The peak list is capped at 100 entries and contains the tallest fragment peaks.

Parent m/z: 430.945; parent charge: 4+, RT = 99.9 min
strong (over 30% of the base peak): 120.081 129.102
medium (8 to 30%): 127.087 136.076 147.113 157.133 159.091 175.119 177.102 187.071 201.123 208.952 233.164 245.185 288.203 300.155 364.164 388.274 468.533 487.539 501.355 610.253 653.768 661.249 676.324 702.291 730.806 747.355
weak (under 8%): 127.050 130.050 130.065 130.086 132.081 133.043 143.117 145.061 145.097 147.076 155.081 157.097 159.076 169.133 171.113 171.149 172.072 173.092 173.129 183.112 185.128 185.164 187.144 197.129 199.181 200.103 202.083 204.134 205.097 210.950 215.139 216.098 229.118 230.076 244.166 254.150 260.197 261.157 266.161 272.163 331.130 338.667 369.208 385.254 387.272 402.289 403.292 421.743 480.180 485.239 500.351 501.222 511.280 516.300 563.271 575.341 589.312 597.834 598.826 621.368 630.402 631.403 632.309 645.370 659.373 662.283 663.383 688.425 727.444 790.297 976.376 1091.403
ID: IFGPSKDWEC(+57.02)HC(+57.02)GK, probability 0.99
Mods: carbamidomethylation on C10 and carbamidomethylation on C12; Elemental formula: C75H109N21O22S2; Theoretical neutral mass: 1719.7497 Da; Bond coverage: 12 of 13; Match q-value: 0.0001; Neutral mass: 1719.751 Da; Residues whose order the peaks leave open: I1-F2
Matched peaks: Imm-F (120.08) | y_1-H2O (129.10) | y_1-NH3 (130.09) | Imm-C(cam) (133.04) | y_1 (147.11) | Imm-W (159.09) | y_2 (204.13) | a_2 (233.16) | b_2 (261.16) | y_5^2 (331.13) | y_3 (364.16) | y_11^3 (468.53) | y_7-NH3^2 (480.18) | y_12^3 (487.54) | y_4 (501.22) | y_9^2 (610.25) | y_10^2 (653.77) | y_5 (661.25) | y_11^2 (702.29) | y_12^2 (730.81) | y_6 (790.30) | y_7 (976.38) | y_8 (1091.40)

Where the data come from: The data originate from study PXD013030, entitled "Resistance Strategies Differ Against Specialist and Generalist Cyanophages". Experimental condition: organism: Synechococcus; treatment: cyanophage infection. Proteins were subjected to digestion with trypsin. Acquisition: HCD on Q Exactive.